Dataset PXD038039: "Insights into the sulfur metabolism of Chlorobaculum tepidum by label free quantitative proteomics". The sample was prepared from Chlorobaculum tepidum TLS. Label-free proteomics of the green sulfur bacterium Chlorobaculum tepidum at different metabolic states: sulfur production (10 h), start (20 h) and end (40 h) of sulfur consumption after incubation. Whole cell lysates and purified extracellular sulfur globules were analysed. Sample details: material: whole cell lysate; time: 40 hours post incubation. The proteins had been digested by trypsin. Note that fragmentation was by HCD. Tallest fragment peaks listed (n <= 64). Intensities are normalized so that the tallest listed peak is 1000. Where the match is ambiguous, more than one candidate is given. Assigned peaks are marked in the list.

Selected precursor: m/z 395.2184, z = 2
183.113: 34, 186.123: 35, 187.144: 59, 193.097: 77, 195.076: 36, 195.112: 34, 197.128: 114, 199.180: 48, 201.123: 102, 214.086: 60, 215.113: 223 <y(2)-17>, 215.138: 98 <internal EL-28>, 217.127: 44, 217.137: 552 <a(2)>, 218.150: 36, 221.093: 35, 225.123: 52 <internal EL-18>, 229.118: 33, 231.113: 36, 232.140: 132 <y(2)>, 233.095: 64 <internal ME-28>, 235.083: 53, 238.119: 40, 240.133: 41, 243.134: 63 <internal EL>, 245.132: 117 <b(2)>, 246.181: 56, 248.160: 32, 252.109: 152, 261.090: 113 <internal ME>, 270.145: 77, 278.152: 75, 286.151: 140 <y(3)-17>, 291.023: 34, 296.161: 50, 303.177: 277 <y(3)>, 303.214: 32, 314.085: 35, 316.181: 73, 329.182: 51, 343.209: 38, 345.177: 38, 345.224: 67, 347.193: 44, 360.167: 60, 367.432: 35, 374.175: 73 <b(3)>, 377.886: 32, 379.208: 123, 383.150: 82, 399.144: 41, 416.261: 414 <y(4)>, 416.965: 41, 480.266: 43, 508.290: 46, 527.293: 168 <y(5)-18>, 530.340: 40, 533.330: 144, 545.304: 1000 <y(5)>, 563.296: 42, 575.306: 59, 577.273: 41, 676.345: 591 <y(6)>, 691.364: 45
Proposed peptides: {"LMELAGR": 0.99}
Chemical formula: C33H60N10O10S; Calculated monoisotopic mass: 788.4215 Da; Error: +1.0 ppm; Share of listed intensity explained: 61%; Source protein: Bifunctional NAD(P)H-hydrate repair enzyme (nnrE, Q8KD16); Location: 28-34